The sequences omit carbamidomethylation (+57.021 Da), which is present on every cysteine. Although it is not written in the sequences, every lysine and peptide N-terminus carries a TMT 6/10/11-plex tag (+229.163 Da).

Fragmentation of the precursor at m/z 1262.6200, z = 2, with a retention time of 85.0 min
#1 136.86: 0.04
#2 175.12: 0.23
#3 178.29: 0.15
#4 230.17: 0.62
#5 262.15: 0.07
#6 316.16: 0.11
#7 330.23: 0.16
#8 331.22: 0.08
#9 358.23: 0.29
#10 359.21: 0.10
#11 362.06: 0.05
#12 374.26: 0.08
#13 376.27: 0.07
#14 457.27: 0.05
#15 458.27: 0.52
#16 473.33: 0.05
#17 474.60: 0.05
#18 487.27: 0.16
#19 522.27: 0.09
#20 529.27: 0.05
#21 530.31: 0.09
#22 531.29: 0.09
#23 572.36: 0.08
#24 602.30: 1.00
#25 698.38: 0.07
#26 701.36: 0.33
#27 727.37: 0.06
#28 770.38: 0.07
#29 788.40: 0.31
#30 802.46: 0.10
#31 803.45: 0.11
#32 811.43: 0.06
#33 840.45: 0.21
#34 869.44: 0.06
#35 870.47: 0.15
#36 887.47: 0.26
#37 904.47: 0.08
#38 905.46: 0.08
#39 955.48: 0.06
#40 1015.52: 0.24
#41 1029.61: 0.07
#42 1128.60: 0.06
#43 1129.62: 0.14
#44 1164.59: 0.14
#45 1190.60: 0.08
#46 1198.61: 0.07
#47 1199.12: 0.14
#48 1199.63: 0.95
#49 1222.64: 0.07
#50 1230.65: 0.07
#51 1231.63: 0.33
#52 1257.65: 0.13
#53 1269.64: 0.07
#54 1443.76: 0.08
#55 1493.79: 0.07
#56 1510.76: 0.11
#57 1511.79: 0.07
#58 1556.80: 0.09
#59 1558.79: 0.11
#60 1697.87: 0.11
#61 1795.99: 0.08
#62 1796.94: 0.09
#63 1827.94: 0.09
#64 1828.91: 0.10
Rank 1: QEDVSVQLEALDIM(ox)ADM(ox)LSR
Chance of being right: 99%
Modified residues: oxidation on M14 and oxidation on M17
Matched intensity: 47%
Cleavages seen: 13 of 19
Annotation:
y1	175.12
whole tag	230.17
y2	262.15
a1	330.23
b1	358.23
y4-64	458.27
b2	487.27
y4	522.27
b3	602.30
b4	701.36
b5-18	770.38
b5	788.40
b6	887.47
b7	1015.52
b8	1128.60
b9	1257.65
b12	1556.80

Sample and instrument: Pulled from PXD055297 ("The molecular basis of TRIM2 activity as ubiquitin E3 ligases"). Organisms in this study: Homo sapiens and Mus musculus. Conditions of this sample: method: TMT isobaric labelling, high pH reversed-phase fractionation, nanoLC-MS/MS DDA; fraction: fraction 10. Proteins were digested with trypsin. For these spectra the fragmentation method was HCD.